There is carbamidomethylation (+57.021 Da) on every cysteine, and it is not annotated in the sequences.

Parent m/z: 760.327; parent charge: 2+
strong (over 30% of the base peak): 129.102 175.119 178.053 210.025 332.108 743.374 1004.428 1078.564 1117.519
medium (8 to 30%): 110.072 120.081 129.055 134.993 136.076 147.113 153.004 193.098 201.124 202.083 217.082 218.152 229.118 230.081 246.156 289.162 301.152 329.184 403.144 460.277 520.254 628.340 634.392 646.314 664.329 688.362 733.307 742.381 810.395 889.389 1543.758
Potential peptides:
1. TDDALDQDDENLR: near certain, 99%
Calculated monoisotopic mass: 1518.6434 Da
Explained intensity: 31%
Backbone bonds with an ion: 7 of 12
Source protein: Protein SPP41 (SPP41, P38904)
Location: 165-177
Organism: Saccharomyces cerevisiae
Neutral mass: 1518.639 Da
Fragment ions:
175.119	y1
217.082	b2
332.108	b3
403.144	b4
646.314	y5
889.389	y7
1004.428	y8
1117.519	y9

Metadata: The study's record names Chlamydomonas reinhardtii and Saccharomyces cerevisiae. Recorded for this sample: material: cell lysate; medium: full medium with 2% glucose; extract: GFP-Trap co-immunoprecipitation, on-bead tryptic digest. Proteins were proteolysed with trypsin. Mass spectrometer: Q Exactive HF. Peaks come from MaxQuant's processed lists, in which most multiply charged fragments are given as 1+.